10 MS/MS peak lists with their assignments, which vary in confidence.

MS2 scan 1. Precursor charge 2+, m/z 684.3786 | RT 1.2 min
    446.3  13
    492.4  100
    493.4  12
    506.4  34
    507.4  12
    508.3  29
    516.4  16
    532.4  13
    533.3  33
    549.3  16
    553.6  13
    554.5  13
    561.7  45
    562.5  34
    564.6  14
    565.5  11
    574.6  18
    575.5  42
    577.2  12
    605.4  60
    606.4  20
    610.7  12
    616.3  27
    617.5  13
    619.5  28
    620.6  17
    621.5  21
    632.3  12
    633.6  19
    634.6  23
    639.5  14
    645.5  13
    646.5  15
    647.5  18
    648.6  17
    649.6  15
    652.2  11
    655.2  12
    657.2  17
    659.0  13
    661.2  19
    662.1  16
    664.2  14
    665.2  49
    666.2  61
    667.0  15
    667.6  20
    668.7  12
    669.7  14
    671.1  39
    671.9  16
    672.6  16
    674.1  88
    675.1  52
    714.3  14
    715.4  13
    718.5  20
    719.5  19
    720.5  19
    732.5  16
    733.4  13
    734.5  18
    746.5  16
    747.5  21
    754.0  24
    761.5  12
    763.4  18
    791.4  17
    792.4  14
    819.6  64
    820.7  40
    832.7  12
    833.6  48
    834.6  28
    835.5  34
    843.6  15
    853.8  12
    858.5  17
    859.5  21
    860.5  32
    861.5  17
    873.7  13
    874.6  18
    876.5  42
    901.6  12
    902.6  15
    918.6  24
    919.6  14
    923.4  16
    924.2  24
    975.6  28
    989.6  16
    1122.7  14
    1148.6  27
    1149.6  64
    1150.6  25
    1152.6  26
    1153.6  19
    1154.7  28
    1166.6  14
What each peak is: no assignments
Putative peptide: unassigned
Measured neutral mass: 1366.743 Da

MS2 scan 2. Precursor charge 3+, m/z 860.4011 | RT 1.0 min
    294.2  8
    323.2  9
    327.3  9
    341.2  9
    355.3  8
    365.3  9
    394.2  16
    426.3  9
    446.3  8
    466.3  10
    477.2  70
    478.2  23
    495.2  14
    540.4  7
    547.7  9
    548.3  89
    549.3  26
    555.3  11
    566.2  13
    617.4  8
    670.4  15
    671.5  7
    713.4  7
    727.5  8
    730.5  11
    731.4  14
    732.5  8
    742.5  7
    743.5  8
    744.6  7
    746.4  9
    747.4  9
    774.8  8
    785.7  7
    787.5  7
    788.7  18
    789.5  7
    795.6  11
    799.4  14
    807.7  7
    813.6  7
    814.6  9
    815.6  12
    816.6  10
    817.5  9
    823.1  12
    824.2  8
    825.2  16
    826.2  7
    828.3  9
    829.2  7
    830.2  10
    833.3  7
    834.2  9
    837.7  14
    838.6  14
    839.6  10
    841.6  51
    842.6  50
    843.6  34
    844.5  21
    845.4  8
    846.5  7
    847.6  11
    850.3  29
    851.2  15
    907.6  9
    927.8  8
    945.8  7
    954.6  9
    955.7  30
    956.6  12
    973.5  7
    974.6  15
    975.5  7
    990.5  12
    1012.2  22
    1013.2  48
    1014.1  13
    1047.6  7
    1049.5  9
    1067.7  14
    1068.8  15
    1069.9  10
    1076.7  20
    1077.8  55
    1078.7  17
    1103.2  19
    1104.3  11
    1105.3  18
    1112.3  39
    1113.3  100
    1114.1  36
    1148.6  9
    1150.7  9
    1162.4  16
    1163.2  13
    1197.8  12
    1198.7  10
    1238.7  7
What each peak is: 355.3: b4 | 426.3: b5 | 555.3: b6 | 670.4: b7 | 671.5: b7 iso1 | 713.4: y7-H2O | 727.5: b8 | 731.4: y7 | 732.5: y7 iso1 | 742.5: y21³⁺ | 828.3: y8-H2O or a9 | 955.7: y18²⁺ | 974.6: y10 | 975.5: y10 iso1 | 1013.2: y19²⁺ | 1077.8: y20²⁺ | 1113.3: y21²⁺
Putative peptide: IAAVAEDGEP[Oxidation]C[Carbamidomethyl]VTYIGADGAGHYVK - 0.55; alternatively IAAVAEDGEPC[Carbamidomethyl]VTYIGADGAGH[Oxidation]YVK - 0.15
Too few site-determining ions to place the modification firmly.
Measured neutral mass: 2578.181 Da

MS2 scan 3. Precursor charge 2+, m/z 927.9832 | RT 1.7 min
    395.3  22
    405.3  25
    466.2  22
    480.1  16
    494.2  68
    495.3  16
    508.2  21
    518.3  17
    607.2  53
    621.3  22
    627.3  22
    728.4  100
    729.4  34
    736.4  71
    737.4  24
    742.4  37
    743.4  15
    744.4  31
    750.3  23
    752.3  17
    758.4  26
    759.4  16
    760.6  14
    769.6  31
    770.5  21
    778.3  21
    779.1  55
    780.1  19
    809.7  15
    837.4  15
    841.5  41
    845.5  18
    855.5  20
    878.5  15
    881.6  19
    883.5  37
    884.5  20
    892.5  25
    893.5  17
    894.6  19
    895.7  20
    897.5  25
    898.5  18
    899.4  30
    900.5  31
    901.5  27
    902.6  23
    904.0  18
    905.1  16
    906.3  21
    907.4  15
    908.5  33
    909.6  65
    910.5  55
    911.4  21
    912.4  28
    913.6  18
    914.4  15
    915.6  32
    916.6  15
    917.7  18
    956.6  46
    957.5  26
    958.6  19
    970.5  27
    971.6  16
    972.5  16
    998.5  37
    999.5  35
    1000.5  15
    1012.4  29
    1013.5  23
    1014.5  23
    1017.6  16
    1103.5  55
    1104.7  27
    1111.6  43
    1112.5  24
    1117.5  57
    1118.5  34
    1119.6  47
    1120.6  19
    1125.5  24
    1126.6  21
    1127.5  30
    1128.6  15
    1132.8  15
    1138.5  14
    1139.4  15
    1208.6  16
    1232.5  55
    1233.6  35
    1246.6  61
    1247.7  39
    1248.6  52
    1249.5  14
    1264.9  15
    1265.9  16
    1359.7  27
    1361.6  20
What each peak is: no assignments
Putative peptide: no reliable match
Measured neutral mass: 1853.952 Da

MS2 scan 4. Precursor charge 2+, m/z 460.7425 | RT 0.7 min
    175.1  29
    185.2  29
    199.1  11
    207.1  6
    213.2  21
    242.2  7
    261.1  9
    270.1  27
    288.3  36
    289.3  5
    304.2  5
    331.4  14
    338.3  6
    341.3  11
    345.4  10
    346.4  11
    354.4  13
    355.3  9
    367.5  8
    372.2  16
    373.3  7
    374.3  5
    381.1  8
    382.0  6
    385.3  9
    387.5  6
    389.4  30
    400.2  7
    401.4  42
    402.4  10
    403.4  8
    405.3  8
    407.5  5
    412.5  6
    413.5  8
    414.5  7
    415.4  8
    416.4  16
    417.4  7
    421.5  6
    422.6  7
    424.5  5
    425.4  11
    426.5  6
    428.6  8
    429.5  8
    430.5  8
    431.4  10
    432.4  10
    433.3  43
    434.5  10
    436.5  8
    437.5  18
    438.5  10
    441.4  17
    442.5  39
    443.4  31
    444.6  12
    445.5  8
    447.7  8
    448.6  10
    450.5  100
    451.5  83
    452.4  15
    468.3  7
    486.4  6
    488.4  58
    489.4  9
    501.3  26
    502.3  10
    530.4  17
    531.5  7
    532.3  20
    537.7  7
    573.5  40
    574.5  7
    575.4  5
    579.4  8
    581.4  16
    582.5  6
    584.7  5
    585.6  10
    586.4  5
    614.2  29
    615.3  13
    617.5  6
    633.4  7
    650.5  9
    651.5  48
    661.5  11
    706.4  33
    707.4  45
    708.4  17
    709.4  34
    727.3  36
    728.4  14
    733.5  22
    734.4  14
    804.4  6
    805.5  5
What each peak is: no assignments
Putative peptide: none found
Measured neutral mass: 919.470 Da

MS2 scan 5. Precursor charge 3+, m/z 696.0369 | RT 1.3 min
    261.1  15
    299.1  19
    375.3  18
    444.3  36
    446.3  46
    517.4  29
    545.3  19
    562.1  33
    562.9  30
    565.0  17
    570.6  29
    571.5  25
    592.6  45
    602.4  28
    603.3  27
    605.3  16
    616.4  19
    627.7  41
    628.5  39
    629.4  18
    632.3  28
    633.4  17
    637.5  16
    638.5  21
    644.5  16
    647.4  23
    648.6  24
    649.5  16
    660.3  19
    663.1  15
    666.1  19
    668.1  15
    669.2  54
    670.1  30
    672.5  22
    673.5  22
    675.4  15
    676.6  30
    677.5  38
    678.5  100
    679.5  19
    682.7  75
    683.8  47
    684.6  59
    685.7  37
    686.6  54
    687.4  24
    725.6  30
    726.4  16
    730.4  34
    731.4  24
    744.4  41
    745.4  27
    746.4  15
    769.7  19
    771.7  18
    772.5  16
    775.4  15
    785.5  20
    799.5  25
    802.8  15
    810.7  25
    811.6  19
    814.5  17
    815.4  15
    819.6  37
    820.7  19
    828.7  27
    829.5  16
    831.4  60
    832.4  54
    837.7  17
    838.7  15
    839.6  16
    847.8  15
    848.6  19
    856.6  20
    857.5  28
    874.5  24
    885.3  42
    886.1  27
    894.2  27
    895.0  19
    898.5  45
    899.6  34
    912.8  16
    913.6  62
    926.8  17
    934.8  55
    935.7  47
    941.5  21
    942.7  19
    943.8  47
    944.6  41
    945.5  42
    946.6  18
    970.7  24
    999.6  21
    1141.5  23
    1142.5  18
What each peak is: 261.1: y2 | 299.1: b3 | 602.4: y5 | 678.5: b13²⁺ | 730.4: y13²⁺ | 814.5: y7-H2O | 913.6: b17²⁺ | 941.5: b9 | 945.5: y8 | 946.6: y8 iso1 | 970.7: b18²⁺ | 1141.5: b11 | 1142.5: b11 iso1
Putative peptide: AQVINTNSLSLLTQ[Deamidated]NNLNK - 0.60; alternatively AQVINTNSLSLITQNN[Deamidated]INK - 0.10; alternatively AQVINTNSLSLITQN[Deamidated]NINK - 0.10; alternatively AQVINTNSLSLITQNNIN[Deamidated]K - 0.10
Measured neutral mass: 2085.089 Da

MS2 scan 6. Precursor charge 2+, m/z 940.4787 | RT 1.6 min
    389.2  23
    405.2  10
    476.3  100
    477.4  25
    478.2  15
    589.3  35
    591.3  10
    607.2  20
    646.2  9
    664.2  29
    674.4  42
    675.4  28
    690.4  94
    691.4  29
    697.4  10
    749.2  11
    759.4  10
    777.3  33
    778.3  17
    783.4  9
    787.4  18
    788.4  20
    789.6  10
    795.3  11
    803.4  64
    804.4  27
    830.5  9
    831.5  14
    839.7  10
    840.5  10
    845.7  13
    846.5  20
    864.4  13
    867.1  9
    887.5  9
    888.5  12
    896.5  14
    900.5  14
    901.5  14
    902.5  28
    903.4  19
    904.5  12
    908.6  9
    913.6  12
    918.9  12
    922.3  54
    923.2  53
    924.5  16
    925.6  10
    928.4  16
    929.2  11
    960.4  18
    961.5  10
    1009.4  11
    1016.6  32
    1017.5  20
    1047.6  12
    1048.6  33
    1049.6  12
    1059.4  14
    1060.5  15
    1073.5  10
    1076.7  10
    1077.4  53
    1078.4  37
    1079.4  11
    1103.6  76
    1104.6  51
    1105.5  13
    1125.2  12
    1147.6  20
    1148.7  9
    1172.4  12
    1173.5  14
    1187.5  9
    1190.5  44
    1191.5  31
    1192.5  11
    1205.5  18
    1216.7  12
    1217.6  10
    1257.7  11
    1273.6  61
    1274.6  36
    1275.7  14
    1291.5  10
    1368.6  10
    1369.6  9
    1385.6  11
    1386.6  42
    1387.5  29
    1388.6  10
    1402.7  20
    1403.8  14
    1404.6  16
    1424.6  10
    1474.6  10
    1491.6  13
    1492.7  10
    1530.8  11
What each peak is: 389.2: y3 or b3-H2O | 476.3: y4 | 477.4: y4 iso1 | 478.2: b4 | 589.3: y5 | 607.2: b5 | 646.2: b6-H2O | 664.2: b6 | 690.4: y6 | 691.4: y6 iso1 | 777.3: b7 | 778.3: b7 iso1 | 803.4: y7 | 804.4: y7 iso1 | 864.4: b8 | 902.5: y8 | 903.4: y8 iso1 | 960.4: b9-H2O | 961.5: b9-H2O iso1 | 1016.6: y9 | 1017.5: y9 iso1 | 1059.4: b10-H2O | 1077.4: b10 | 1078.4: b10 iso1 | 1103.6: y10 | 1104.6: y10 iso1 | 1172.4: b11-H2O | 1173.5: b11-NH3 | 1190.5: b11 | 1191.5: b11 iso1 | 1216.7: y11 | 1217.6: y11 iso1 | 1273.6: y12 | 1274.6: y12 iso1 | 1291.5: b12 | 1402.7: y13 | 1403.8: y13 iso1 | 1404.6: b13 | 1474.6: b14-NH3 | 1491.6: b14 | 1492.7: b14 iso1 | 1530.8: y15
Putative peptide: [Acetyl]-FC[Carbamidomethyl]GAEGLSNVITLSTLR - 0.85
Chemical formula: C81H134N22O27S
Error: -4.3 ppm
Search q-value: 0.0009
Measured neutral mass: 1878.943 Da
Residues the ladder does not order: F1-C2, G3-A4, T15-R17

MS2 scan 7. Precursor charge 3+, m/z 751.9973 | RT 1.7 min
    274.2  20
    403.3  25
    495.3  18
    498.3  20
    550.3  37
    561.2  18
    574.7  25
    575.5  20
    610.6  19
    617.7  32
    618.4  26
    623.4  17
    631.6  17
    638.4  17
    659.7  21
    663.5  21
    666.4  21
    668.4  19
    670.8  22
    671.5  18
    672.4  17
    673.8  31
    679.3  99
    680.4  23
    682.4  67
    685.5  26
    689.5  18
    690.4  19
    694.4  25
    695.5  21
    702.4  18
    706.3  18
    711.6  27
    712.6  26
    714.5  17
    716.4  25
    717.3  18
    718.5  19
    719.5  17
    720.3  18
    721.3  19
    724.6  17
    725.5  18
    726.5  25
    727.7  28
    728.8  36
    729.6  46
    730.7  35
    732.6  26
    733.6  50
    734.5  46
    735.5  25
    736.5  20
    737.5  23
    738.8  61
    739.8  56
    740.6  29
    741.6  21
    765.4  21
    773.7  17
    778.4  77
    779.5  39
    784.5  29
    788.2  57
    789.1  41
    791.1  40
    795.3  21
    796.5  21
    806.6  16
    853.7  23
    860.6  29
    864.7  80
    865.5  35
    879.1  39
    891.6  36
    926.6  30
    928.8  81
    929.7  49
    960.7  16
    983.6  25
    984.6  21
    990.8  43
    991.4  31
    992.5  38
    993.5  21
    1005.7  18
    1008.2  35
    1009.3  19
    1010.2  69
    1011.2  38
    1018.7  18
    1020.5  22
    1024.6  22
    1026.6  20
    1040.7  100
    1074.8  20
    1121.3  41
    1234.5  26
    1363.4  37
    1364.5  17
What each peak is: 274.2: y2 | 403.3: y3 | 550.3: y4 | 561.2: b9²⁺ | 617.7: b10²⁺ | 679.3: y5 | 680.4: y5 iso1 | 682.4: b11²⁺ | 738.8: b12²⁺ | 778.4: y6 | 779.5: y6 iso1 | 788.2: b13²⁺ | 891.6: y7 | 926.6: b15²⁺ | 990.8: b16²⁺ | 1008.2: b8 | 1009.3: b8 iso1 | 1020.5: y8 | 1040.7: b17²⁺ | 1121.3: b9 | 1234.5: b10 | 1363.4: b11 | 1364.5: b11 iso1
Putative peptide: C[Carbamidomethyl]DMVDDEE[Methyl]LLELVEM[Oxidation]EVR - 0.45; alternatively C[Carbamidomethyl]DMVDDE[Methyl]ELLELVEM[Oxidation]EVR - 0.35
Too few site-determining ions to place the modification firmly.
Measured neutral mass: 2252.970 Da

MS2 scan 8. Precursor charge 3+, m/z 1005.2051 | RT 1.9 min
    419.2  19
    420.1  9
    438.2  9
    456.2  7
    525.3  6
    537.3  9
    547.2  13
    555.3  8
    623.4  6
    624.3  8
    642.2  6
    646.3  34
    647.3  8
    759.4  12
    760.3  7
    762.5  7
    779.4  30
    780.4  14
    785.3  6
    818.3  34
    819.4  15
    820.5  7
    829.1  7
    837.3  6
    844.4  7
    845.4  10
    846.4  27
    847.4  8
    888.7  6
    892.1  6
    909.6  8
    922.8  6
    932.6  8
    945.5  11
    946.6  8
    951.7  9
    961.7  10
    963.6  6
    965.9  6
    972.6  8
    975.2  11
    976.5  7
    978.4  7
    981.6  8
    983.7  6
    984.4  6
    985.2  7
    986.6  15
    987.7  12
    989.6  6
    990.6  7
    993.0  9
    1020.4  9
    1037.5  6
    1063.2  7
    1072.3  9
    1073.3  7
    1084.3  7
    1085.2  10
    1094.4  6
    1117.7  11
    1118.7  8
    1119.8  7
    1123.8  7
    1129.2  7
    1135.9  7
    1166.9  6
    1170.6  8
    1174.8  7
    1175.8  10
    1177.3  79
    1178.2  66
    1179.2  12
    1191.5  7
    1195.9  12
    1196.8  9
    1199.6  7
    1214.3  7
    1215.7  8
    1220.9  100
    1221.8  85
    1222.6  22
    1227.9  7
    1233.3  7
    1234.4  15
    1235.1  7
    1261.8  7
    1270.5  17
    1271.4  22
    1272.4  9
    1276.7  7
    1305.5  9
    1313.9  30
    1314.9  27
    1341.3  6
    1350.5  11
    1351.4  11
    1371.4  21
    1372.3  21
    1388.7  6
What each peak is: 419.2: y3 | 547.2: y4 | 623.4: b6 | 646.3: y5 | 647.3: y5 iso1 | 759.4: y6 | 760.3: y6 iso1 | 779.4: b8 | 780.4: b8 iso1 | 845.4: b18²⁺ | 846.4: y7 | 847.4: y7 iso1 | 1175.8: b24-H2O²⁺ | 1234.4: b25²⁺
Putative peptide: TLVPVLGVPVQ[Deamidated]SAALSGVDSLYSIVQM[Oxidation]PR - 0.20; alternatively TLVPVLGVPVQSAALSGVDSLYSIVQM[Oxidation]PR as its M+1 isotope - 0.15
Measured neutral mass: 3012.593 Da

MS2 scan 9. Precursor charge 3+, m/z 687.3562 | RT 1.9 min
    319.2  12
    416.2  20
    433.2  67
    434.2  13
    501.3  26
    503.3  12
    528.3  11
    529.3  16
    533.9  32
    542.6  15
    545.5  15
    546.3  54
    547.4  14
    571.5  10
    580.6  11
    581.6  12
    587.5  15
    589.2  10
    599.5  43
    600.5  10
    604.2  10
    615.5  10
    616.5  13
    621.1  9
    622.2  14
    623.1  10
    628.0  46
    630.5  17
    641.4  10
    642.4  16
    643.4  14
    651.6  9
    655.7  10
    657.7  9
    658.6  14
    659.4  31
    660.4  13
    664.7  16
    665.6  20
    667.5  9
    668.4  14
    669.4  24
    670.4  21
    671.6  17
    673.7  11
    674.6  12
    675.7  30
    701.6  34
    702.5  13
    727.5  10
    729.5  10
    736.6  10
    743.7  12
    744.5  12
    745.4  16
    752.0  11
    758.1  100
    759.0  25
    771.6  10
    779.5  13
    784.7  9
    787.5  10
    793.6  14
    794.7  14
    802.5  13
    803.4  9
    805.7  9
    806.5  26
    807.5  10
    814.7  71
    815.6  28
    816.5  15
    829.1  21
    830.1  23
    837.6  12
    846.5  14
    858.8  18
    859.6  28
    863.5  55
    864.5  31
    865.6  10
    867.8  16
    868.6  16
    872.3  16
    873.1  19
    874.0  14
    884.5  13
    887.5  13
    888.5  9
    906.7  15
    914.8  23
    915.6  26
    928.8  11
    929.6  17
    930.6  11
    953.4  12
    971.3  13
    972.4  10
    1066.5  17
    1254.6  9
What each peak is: no assignments
Putative peptide: unidentified
Measured neutral mass: 2059.047 Da

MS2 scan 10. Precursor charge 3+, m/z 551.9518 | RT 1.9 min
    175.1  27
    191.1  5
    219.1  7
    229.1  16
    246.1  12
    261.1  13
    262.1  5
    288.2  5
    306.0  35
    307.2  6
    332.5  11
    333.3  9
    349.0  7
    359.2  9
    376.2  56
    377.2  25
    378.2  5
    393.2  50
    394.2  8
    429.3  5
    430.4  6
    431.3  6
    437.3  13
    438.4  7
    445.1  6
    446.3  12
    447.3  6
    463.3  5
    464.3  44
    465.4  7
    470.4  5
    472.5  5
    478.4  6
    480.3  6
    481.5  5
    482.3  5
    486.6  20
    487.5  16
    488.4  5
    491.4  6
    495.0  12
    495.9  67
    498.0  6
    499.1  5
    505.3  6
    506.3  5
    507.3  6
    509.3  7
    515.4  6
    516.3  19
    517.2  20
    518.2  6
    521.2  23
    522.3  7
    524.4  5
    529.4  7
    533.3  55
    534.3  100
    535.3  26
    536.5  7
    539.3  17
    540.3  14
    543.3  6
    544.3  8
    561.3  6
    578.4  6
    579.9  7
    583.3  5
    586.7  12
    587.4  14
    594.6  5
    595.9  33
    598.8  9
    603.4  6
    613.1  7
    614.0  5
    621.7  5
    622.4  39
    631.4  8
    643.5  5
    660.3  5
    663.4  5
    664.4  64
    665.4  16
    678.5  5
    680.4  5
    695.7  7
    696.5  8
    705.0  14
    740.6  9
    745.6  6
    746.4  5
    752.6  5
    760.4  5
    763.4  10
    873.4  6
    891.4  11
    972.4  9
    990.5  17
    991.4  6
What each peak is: 175.1: y1 | 246.1: y2 | 376.2: y3-NH3 or b3-H2O | 393.2: y3 | 394.2: y3 iso1 | 437.3: b8-H2O²⁺ | 446.3: b8²⁺ or y4-H2O | 464.3: y4 | 465.4: y4 iso1 | 482.3: y9²⁺ | 495.9: b9²⁺ | 533.3: y5-H2O | 534.3: y5-NH3 | 535.3: y5-NH3 iso1 | 587.4: y11²⁺ | 595.9: b11²⁺ | 622.4: b12-H2O²⁺ | 664.4: y6 | 665.4: y6 iso1 | 705.0: b13²⁺ | 740.6: b14²⁺ | 763.4: y7 | 873.4: b8-H2O | 891.4: b8 | 990.5: b9 | 991.4: b9 iso1
Putative peptide: EM[Dioxidation]TSPLSLVISAFAR - 0.80
Measured neutral mass: 1652.834 Da

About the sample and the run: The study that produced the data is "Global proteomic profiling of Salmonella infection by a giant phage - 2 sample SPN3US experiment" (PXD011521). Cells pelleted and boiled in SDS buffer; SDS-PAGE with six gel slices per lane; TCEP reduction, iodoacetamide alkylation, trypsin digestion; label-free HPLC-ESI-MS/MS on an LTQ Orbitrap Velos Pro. The proteins had been digested by trypsin. Instrument | LTQ Orbitrap Velos. MS2 resolution: low (0.5 m/z tolerance).